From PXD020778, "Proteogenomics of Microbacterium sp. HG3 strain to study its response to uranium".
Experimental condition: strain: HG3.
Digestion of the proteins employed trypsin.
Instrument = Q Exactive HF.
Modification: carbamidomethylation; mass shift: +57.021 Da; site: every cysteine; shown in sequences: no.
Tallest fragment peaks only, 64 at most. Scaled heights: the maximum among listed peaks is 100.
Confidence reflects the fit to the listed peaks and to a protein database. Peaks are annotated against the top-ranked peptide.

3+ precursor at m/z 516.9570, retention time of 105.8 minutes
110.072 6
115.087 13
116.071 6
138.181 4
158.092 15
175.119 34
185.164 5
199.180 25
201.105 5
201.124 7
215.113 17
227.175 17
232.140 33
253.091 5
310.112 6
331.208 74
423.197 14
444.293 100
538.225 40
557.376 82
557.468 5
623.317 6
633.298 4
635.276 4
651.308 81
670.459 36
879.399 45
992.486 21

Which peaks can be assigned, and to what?
| m/z | ion |
|---|---|
| 175.119 | y1 +R |
| 232.140 | y2 +G |
| 331.208 | y3 +V |
| 444.293 | y4 +L |
| 557.376 | y5 +L |
| 670.459 | y6 +L |
| 423.197 | b4 |
| 538.225 | b5 +D |
| 651.308 | b6 +I |
| 879.399 | b8 +PM |
| 992.486 | b9 +L |
| 158.092 | y1-NH3 |
| 215.113 | y2-NH3 |
| 633.298 | b6-H2O |
| 201.124 | a2 |
| 623.317 | a6 |
| 199.180 | internal LL-CO |
| 227.175 | internal LL |
| 253.091 | internal HD |
| 310.112 | internal GHD |
| 110.072 | immonium H |

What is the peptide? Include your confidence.
DLGHDIPMLLLVGR 99%

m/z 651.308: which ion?
m/z 651.308 corresponds to b6, i.e. the first 6 residues (DLGHDI), charge 1+.

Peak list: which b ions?
b4, b5, b6, b8 and b9.

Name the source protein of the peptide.
Lysophospholipase (NMQ05_15855, A0ACD4BC47, Microbacterium maritypicum), residues 208 to 221.

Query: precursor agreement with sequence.
m/z (calc) = 516.9571; error = -0.1 ppm.